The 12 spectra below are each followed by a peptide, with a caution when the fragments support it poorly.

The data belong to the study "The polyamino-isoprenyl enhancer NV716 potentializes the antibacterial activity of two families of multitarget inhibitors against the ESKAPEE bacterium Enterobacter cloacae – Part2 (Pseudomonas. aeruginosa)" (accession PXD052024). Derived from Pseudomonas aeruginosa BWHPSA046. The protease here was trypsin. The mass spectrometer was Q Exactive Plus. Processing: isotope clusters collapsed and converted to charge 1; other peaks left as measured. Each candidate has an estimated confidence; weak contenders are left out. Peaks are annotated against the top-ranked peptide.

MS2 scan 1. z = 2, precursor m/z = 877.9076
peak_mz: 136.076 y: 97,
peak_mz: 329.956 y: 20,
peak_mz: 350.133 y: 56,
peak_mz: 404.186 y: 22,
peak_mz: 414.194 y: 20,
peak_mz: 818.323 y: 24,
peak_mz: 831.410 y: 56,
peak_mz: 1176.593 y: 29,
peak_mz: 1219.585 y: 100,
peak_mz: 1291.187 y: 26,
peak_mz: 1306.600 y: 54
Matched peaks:
* 831.410 = y7
* 1219.585 = y10
* 1306.600 = y11
* 350.133 = b3
* 136.076 = Y immonium
Best hit: ADYVSPYQGQENK[Carbamyl]GR, 40%

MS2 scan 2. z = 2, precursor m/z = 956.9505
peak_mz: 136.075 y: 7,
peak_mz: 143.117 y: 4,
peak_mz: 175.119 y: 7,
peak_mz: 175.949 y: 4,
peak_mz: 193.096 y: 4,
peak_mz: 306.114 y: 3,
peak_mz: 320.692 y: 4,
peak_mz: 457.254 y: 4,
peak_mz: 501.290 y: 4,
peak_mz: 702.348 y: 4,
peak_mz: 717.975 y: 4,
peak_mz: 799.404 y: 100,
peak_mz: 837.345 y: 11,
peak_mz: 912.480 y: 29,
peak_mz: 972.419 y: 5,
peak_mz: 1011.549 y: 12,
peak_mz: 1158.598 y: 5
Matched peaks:
* 175.119 = y1
* 457.254 = y5
* 702.348 = y8
* 799.404 = y9
* 912.480 = y10
* 1011.549 = y11
* 1158.598 = y12
* 837.345 = b8-CH4SO
* 193.096 = a2
* 136.075 = Y immonium
Best hit: YGGEEFAM[Oxidation]VLPGTSPGGAR picked at isotope +1, 90%
PTMs: oxidation on M8; Explained intensity: 87%

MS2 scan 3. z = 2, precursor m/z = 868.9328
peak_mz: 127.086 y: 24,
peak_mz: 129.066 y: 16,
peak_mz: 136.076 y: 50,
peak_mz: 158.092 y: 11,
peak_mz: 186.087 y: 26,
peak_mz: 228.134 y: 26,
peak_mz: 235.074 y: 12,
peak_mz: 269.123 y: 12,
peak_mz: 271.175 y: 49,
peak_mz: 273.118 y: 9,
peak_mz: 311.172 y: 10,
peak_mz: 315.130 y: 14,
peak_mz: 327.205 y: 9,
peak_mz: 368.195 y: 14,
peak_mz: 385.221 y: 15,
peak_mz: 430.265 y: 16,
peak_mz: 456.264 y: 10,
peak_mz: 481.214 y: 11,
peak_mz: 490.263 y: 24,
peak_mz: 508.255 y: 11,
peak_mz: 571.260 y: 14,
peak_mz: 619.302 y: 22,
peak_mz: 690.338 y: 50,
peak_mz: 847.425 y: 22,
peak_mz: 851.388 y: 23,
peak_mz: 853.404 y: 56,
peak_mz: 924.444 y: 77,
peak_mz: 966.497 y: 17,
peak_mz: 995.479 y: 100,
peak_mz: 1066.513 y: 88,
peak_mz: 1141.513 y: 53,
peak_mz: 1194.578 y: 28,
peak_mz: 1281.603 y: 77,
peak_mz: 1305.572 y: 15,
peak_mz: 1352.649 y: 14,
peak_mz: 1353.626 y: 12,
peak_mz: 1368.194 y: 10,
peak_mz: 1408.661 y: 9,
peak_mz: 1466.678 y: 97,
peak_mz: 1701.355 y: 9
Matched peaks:
* 490.263 = y5
* 619.302 = y6
* 690.338 = y7
* 853.404 = y8
* 924.444 = y9
* 995.479 = y10
* 1066.513 = y11
* 1194.578 = y12
* 1281.603 = y13
* 1352.649 = y14
* 1466.678 = y15
* 271.175 = b2
* 385.221 = b3
* 456.264 = b4
* 368.195 = b3-NH3
* 129.066 = int GA
* 158.092 = int NA-CO
* 186.087 = int NA
* 273.118 = int NAS
* 136.076 = Y immonium
Best hit: VK[Carbamyl]NASQAAAYAESQGAK, 90%
PTMs: carbamylation on K2; Explained intensity: 72%

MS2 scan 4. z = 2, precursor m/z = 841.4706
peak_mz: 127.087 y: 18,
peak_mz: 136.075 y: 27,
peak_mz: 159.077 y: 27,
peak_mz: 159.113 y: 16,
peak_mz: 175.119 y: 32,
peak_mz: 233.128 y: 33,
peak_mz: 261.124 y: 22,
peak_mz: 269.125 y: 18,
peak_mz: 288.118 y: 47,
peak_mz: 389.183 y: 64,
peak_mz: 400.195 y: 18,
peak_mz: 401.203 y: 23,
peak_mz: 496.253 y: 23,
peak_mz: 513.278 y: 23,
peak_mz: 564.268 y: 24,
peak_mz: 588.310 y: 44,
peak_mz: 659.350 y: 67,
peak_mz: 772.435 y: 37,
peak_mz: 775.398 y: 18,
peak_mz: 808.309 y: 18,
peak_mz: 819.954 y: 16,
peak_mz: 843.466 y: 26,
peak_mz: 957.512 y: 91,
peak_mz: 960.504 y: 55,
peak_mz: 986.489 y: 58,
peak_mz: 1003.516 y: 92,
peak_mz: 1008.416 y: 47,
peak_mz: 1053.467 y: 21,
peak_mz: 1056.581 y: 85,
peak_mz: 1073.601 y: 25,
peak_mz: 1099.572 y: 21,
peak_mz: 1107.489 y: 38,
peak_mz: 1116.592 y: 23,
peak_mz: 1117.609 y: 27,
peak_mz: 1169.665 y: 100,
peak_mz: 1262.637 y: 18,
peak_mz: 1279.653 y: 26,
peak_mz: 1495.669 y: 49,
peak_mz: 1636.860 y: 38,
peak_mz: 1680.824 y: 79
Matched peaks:
* 175.119 = y1
* 588.310 = y6
* 659.350 = y7
* 772.435 = y8
* 843.466 = y9
* 957.512 = y10
* 1056.581 = y11
* 1169.665 = y12
* 400.195 = b3
* 513.278 = b4
* 269.125 = b2-NH3
* 496.253 = b4-NH3
Best hit: K[Carbamyl]NNILVNAIAPTGGTR, 85%
PTMs: carbamylation on K1; Explained intensity: 37%

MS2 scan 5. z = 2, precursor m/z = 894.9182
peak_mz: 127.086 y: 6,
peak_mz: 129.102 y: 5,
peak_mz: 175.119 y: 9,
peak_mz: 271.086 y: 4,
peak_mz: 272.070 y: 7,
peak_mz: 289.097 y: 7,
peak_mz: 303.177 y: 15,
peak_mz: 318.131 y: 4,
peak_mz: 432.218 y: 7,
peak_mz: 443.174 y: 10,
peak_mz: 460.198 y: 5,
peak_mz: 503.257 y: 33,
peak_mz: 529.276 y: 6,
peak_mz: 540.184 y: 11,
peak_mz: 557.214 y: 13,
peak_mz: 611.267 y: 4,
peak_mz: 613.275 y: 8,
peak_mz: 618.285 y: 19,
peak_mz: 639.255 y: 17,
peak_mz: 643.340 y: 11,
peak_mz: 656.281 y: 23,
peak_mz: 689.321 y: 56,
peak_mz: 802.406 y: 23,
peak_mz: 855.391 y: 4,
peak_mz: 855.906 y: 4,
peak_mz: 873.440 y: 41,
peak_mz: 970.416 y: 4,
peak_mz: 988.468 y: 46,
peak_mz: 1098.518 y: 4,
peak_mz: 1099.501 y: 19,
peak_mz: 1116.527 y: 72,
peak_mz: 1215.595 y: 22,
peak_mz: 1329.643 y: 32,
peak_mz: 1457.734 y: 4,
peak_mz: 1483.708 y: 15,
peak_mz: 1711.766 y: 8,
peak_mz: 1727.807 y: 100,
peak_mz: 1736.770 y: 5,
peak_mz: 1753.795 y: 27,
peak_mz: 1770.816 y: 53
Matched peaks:
* 175.119 = y1
* 303.177 = y2
* 432.218 = y3
* 503.257 = y4
* 618.285 = y5
* 689.321 = y6
* 802.406 = y7
* 873.440 = y8
* 988.468 = y9
* 1116.527 = y10
* 1215.595 = y11
* 1329.643 = y12
* 289.097 = b2
* 460.198 = b3
* 1098.518 = y10-H2O
* 1099.501 = y10-NH3
* 1483.708 = y13-NH3
* 271.086 = b2-H2O
* 272.070 = b2-NH3
* 443.174 = b3-NH3
* 557.214 = b4-NH3
* 656.281 = b5-NH3
Best hit: QC[Carbamidomethyl]K[Carbamyl]NVQDAIADAEQR, 90%
PTMs: carbamidomethylation on C2 and carbamylation on K3; Explained intensity: 63%

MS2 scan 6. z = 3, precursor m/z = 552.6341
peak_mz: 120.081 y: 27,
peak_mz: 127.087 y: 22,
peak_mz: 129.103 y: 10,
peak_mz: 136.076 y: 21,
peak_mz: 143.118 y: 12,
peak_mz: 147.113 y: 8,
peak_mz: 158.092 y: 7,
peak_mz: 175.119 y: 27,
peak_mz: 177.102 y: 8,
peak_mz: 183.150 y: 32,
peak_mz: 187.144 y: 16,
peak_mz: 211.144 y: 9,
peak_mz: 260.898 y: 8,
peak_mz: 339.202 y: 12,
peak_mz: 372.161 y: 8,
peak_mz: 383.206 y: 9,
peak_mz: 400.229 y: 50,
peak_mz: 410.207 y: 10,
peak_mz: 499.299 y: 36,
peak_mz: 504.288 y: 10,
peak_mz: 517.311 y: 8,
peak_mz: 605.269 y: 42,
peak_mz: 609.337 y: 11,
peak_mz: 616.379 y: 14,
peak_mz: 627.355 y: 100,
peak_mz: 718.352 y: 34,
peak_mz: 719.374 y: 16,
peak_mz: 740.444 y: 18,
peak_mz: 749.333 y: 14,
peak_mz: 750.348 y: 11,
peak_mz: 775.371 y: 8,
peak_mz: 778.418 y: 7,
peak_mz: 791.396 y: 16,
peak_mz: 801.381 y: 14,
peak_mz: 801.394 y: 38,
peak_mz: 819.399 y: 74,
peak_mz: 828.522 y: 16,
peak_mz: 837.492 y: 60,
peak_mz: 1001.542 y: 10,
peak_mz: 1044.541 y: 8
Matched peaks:
* 175.119 = y1
* 400.229 = y3
* 499.299 = y4
* 627.355 = y5
* 740.444 = y6
* 837.492 = y7
* 605.269 = b4
* 718.352 = b5
* 819.399 = b6
* 410.207 = b6²⁺
* 158.092 = y1-NH3
* 383.206 = y3-NH3
* 517.311 = y9-H2O²⁺
* 801.394 = b6-H2O
* 183.150 = int PI-CO
* 211.144 = int PI
* 339.202 = int PIQ
* 120.081 = F immonium
Best hit: FRD[Carbamidomethyl]EITPIQVPQR, 35% / FRDE[Carbamidomethyl]ITPIQVPQR, 25% / [Carbamidomethyl]-FRDEITPIQVPQR, 15%

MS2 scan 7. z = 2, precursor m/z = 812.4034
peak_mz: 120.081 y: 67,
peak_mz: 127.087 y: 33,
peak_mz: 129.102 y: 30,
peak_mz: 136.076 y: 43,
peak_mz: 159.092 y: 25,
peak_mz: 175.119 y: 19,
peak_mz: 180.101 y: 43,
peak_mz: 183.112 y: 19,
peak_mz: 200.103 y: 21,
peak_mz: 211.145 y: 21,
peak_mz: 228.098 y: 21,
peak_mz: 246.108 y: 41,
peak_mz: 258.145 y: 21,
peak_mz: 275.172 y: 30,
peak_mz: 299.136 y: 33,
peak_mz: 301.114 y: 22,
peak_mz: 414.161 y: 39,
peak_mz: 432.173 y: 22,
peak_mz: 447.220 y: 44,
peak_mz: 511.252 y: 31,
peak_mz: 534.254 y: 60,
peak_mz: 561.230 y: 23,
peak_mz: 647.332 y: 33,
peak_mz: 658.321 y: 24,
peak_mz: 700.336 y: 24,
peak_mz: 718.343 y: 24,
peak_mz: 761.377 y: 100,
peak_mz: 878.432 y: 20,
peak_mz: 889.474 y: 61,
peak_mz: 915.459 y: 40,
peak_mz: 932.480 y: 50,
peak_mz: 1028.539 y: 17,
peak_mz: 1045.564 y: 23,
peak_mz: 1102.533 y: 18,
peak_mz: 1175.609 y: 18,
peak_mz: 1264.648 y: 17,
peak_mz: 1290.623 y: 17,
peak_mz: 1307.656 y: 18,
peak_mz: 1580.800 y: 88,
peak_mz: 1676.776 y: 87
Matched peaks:
* 275.172 = y2
* 447.220 = y4
* 534.254 = y5
* 647.332 = y6
* 761.377 = y7
* 932.480 = y8
* 1045.564 = y9
* 1307.656 = y11
* 246.108 = b3
* 432.173 = b5
* 129.102 = y1-H2O
* 258.145 = y2-NH3
* 915.459 = y8-NH3
* 1028.539 = y9-NH3
* 1175.609 = y10-NH3
* 1290.623 = y11-NH3
* 228.098 = b3-H2O
* 299.136 = b4-H2O
* 414.161 = b5-H2O
* 561.230 = b6-H2O
* 301.114 = int GDQ
* 120.081 = F immonium
Best hit: SGTADFLK[Carbamyl]NLSGDQK, 90%
PTMs: carbamylation on K8; Explained intensity: 56%

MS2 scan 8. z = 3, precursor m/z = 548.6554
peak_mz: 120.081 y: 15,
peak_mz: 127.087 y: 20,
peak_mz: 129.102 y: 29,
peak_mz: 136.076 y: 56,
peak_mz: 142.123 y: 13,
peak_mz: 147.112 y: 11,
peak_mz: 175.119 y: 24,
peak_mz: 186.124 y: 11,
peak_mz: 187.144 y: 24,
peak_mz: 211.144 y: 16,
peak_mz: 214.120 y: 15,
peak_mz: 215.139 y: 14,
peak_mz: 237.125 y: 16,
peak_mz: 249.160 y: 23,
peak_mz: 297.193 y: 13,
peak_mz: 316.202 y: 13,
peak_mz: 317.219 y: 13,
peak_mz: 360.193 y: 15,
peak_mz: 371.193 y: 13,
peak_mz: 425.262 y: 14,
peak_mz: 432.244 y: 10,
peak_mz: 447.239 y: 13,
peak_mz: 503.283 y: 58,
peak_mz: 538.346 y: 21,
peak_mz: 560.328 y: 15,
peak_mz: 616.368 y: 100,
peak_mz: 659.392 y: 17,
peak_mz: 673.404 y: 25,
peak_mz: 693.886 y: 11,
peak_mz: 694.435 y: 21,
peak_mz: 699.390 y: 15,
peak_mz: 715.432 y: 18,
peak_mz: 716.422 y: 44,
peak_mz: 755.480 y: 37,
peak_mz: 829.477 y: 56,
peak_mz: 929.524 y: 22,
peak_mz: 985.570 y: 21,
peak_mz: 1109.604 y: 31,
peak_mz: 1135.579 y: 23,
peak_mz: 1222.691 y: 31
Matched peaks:
* 147.112 = y1
* 317.219 = y3
* 432.244 = y4
* 503.283 = y5
* 616.368 = y6
* 715.432 = y7
* 829.477 = y8
* 985.570 = y10
* 447.239 = b3
* 560.328 = b4
* 659.392 = b5
* 929.524 = b8
* 129.102 = y1-H2O
* 699.390 = b6-NH3
* 186.124 = int VN-CO
* 214.120 = int VN
* 360.193 = int M[Oxidation]LV
* 371.193 = int LADA
Best hit: KK[Carbamyl]M[Oxidation]LVGVNVLADAVK, 60% / K[Carbamyl]KM[Oxidation]LVGVNVLADAVK, 30%

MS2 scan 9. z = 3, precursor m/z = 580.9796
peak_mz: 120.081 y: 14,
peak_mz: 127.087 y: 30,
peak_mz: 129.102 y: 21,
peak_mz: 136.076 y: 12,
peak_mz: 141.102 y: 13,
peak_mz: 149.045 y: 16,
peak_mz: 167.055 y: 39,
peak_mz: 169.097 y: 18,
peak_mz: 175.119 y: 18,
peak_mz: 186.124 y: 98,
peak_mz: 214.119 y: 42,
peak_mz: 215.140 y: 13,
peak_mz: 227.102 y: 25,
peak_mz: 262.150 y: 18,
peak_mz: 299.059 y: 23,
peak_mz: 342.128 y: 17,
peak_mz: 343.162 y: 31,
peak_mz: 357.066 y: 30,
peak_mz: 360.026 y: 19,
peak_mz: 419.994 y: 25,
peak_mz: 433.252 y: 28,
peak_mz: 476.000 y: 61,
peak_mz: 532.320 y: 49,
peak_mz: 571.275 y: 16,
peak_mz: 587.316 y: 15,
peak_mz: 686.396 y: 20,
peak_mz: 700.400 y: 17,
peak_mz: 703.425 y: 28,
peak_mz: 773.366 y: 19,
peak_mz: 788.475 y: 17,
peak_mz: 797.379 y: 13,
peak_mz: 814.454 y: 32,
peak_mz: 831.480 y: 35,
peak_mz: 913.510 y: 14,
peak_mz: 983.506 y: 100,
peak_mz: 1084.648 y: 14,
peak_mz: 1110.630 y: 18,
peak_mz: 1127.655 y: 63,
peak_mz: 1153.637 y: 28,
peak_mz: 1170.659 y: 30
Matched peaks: no ion series assigned
Best hit: none found

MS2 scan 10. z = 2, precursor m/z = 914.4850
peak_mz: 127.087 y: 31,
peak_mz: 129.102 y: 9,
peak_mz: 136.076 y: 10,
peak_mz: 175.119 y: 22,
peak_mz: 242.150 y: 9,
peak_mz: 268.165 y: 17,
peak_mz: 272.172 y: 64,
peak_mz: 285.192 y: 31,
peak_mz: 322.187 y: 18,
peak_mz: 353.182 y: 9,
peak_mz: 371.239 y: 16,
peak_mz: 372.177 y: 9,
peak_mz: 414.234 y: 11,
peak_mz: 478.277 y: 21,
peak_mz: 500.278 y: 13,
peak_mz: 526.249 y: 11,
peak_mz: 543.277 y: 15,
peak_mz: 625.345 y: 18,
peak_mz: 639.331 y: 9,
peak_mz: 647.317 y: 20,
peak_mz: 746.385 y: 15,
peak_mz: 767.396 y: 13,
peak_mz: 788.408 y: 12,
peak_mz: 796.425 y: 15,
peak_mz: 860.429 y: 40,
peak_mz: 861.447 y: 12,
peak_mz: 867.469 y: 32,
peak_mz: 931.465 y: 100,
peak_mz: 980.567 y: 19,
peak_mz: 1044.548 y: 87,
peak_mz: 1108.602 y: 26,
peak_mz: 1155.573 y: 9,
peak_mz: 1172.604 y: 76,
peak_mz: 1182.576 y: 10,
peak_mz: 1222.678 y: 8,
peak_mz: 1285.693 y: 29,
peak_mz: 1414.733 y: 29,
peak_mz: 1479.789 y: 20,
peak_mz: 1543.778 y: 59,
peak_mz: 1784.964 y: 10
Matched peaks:
* 175.119 = y1
* 272.172 = y2
* 371.239 = y3
* 500.278 = y4
* 647.317 = y5
* 746.385 = y6
* 860.429 = y7
* 931.465 = y8
* 1044.548 = y9
* 1172.604 = y10
* 1285.693 = y11
* 1414.733 = y12
* 1543.778 = y13
* 285.192 = b2
* 414.234 = b3
* 543.277 = b4
* 796.425 = y7-CH4SO
* 867.469 = y8-CH4SO
* 1108.602 = y10-CH4SO
* 1155.573 = y10-NH3
* 268.165 = b2-NH3
* 526.249 = b4-NH3
* 639.331 = b5-NH3
* 767.396 = b6-NH3
* 242.150 = int LQ
* 372.177 = int EEL
Best hit: LK[Carbamyl]EELQLANVM[Oxidation]EVPR, 90%
PTMs: carbamylation on K2 and oxidation on M11; Explained intensity: 79%

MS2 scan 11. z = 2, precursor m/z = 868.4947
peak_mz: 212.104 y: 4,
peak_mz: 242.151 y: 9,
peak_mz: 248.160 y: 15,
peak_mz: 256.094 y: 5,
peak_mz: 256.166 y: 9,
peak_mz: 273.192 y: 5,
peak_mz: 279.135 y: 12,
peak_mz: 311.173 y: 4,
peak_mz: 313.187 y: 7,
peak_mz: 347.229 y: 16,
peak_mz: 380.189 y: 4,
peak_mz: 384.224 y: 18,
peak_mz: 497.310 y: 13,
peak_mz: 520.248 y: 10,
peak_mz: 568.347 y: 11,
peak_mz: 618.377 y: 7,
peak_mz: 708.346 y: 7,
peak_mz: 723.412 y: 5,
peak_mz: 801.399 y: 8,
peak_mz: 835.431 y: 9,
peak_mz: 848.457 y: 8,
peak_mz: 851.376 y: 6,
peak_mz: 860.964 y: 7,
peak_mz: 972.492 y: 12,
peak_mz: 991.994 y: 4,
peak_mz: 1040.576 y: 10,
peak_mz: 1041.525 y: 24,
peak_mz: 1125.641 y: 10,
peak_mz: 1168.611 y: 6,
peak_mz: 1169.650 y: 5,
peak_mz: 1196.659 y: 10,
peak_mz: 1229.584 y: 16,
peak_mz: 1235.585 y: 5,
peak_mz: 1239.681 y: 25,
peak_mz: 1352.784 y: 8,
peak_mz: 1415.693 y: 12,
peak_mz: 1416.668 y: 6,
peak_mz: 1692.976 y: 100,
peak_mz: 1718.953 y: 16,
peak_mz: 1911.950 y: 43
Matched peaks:
* 248.160 = y2
* 347.229 = y3
* 618.377 = y6
* 1040.576 = y10
* 1239.681 = y12
* 1352.784 = y13
* 256.166 = b3
* 384.224 = b4
* 497.310 = b5
* 568.347 = b6
* 313.187 = int ALQ
Best hit: AALQLAQGGHK[Carbamyl]TAVVTK, 80%

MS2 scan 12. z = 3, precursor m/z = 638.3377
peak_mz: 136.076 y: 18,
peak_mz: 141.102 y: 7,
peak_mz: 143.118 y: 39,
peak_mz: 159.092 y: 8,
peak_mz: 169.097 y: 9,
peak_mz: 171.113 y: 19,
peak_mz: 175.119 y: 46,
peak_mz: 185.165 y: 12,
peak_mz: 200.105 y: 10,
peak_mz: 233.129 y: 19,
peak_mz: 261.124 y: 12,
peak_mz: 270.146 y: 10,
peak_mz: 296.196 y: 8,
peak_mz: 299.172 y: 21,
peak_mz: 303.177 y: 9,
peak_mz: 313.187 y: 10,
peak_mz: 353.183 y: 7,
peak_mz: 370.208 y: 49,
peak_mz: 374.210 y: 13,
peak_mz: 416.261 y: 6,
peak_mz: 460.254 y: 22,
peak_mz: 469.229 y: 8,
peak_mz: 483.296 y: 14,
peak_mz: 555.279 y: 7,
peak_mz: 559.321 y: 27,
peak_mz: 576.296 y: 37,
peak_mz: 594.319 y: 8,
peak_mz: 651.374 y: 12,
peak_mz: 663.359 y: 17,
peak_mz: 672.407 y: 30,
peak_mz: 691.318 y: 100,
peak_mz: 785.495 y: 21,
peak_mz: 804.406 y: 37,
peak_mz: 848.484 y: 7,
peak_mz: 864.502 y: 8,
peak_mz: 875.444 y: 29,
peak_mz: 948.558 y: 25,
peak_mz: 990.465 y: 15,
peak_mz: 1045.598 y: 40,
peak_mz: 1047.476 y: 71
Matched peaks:
* 175.119 = y1
* 303.177 = y2
* 416.261 = y3
* 576.296 = y4
* 691.318 = y5
* 804.406 = y6
* 875.444 = y7
* 990.465 = y8
* 1047.476 = y9
* 171.113 = b2
* 299.172 = b3
* 370.208 = b4
* 483.296 = b5
* 651.374 = b7
* 353.183 = b4-NH3
* 848.484 = b9-NH3
* 143.118 = a2
* 141.102 = int PA-CO
* 169.097 = int PA
* 200.105 = int QA
* 270.146 = int PAT
* 313.187 = int IQA
* 555.279 = int PATLGD
Best hit: GIQALPATLGDALDC[Carbamidomethyl]LQR picked at isotope +1, 99%
PTMs: carbamidomethylation on C15; Explained intensity: 66%